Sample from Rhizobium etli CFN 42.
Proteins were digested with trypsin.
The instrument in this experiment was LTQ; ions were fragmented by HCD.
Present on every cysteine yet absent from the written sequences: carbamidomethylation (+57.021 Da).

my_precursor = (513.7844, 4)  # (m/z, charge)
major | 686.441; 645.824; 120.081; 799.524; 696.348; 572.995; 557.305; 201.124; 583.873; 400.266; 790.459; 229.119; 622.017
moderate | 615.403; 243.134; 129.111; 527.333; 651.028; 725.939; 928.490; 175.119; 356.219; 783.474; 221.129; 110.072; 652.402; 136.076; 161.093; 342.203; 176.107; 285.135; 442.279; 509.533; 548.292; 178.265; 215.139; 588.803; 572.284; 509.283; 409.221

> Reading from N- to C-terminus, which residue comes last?
The residue is arginine (R).

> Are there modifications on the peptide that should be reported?
None.

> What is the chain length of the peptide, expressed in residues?
It has 17 residues.

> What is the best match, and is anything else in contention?
#1 TSFHEFHLLRPNLALTR, probability 99%

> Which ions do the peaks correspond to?
110.072 [immonium H] | 120.081 [immonium F] | 161.093 [a2] | 175.119 [y1] | 442.279 [y4-H2O] | 509.283 [p-H2O++++] | 509.533 [p-NH3++++] | 527.333 [y9++] | 572.995 [y14+++] | 583.873 [y10++] | 622.017 [y15+++] | 651.028 [y16+++] | 652.402 [y11++] | 725.939 [y12++] | 790.459 [y13++]

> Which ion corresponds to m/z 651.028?
The identity of the m/z 651.028 peak is y16+++: the last 16 residues (SFHEFHLLRPNLALTR), charge 3+.